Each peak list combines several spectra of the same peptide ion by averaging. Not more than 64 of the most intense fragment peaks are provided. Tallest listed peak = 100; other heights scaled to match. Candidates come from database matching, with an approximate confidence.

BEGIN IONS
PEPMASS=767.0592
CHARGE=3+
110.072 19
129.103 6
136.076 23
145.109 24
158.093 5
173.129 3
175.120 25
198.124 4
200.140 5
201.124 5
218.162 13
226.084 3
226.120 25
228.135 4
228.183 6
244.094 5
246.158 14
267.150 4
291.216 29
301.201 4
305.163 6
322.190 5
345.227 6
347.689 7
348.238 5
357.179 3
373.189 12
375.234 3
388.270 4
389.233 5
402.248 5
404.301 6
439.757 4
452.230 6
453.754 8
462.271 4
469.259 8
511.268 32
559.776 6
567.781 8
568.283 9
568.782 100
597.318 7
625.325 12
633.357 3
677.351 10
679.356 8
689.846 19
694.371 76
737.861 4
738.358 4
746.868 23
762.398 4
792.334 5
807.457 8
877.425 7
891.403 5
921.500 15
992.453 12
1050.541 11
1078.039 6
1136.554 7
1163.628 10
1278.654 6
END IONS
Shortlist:
1. (itraq4)-TVC(cam)K(itraq4)EDDIENIPQFFR, 99%
Modifications: an iTRAQ 4-plex tag on the N-terminus, carbamidomethylation on C3 and an iTRAQ 4-plex tag on K4; Theoretical neutral mass: 2298.1558 Da
Identified fragments: 568.782 [b7^2+], 694.371 [y5], 511.268 [b6^2+], 175.120 [y1], 226.120 [internal PQ], 145.109 [tag ion], 746.868 [b10^2+], 689.846 [b9^2+], 921.500 [y7], 246.158 [b1], 218.162 [a1], 625.325 [b8^2+], 373.189 [internal PQF], 1050.541 [y8], 677.351 [y5-NH3], 1163.628 [y9], 453.754 [b5^2+], 807.457 [y6], 469.259 [y3], 347.689 [y5^2+], 597.318 [y4], 1136.554 [b7], 559.776 [b7-H2O^2+], 1278.654 [y10], 452.230 [y3-NH3], 305.163 [y2-NH3], 345.227 [b2], 244.094 [internal EN], 158.093 [y1-NH3], 200.140 [internal NI-CO], 402.248 [internal K(itraq4)E], 322.190 [y2], 389.233 [b4^2+], 198.124 [internal PQ-CO], 228.135 [internal NI], 738.358 [b10-NH3^2+], 737.861 [b10-H2O^2+], 357.179 [internal IEN], 226.084 [internal EN-H2O]

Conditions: Biological source: Plasmodium falciparum. Fragmentation mode: HCD.